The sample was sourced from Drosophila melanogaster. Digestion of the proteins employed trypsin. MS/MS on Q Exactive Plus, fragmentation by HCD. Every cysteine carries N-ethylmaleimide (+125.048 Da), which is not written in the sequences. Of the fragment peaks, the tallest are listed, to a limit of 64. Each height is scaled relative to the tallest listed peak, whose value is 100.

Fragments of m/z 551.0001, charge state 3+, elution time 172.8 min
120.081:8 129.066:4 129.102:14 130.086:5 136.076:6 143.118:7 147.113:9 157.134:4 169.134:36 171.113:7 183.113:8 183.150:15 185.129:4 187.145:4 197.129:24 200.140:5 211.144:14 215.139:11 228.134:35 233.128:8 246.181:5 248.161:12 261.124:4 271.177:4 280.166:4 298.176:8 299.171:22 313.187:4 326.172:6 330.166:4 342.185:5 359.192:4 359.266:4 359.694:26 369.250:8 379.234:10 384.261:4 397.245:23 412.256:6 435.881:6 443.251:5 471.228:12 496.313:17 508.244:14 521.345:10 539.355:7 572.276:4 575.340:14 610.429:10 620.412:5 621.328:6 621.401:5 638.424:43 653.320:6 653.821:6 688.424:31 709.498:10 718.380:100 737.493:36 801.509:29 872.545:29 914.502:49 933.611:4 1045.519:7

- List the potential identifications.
  KIPISVVPVPIMETK
P(correct): 0.99

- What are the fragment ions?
  129.10  y1-H2O
130.09  y1-NH3
147.11  y1
169.13  internal VP-CO
183.15  internal IP-CO
197.13  internal VP
211.14  internal IP
248.16  y2
280.17  internal PIS-H2O
298.18  internal PIS
342.19  internal PIM
359.19  y3-H2O
359.69  y6++
369.25  b7++
397.25  internal PISV
471.23  internal PIME
496.31  internal PISVV
508.24  y4
521.35  b5-H2O
539.36  b5
572.28  internal PIMET
610.43  a6
620.41  b6-H2O
621.33  y5
621.40  b6-NH3
638.42  b6
709.50  a7
718.38  y6
737.49  b7
914.50  y8
933.61  b9
Probable co-eluting peptide: GAVAILTDIVK/2 at m/z 550.34, with b2 129.07, b3 228.13, y2 246.18, b4 299.17, y3 359.27, b5 412.26, y5 575.34, y6 688.42, y7 801.51, y8 872.55